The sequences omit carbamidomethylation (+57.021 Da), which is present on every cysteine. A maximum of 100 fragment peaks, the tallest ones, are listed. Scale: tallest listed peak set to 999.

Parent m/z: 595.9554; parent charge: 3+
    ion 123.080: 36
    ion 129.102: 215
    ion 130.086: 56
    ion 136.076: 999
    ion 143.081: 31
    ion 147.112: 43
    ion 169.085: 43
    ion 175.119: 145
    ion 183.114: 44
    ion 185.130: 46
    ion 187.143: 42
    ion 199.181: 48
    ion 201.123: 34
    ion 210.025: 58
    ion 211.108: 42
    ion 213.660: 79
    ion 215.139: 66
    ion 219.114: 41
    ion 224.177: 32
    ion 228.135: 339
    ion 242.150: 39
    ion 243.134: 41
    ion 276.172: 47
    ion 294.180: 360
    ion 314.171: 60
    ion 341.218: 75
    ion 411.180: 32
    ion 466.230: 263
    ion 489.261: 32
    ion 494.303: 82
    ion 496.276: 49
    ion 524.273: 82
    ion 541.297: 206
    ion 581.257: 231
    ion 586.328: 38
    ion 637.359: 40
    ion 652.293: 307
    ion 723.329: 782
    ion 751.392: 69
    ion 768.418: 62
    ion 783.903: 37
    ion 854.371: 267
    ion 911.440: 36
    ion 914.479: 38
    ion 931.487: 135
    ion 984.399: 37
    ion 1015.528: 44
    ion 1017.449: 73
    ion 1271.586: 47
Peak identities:
129.10 → y1-H2O
130.09 → y1-NH3
136.08 → imm. Y
143.08 → internal AA
147.11 → y1
185.13 → internal AI
211.11 → b2-NH3
215.14 → internal LE-CO
228.14 → b2
243.13 → internal LE
276.17 → y2-H2O
294.18 → y2
314.17 → internal LEA
341.22 → b3
466.23 → y4
524.27 → b5-NH3
541.30 → b5
581.26 → y5
637.36 → b6-NH3
652.29 → y6
723.33 → y7
751.39 → b7-NH3
768.42 → b7
854.37 → y8
931.49 → b8
Assignment: LNLEAINYMAADGDFK with an M+1 precursor (highly likely)
Modifications: none
Elemental formula: C79H121N19O26S
Bond coverage: 11 of 15

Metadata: This sample is of Homo sapiens origin. Sample details: material: lung tissue; clinical group: adjacent non-malignant lung tissue; method: nanoLC-MS/MS, Q Exactive Plus, data-dependent, label-free. enzyme=trypsin. Which fragmentation method? HCD.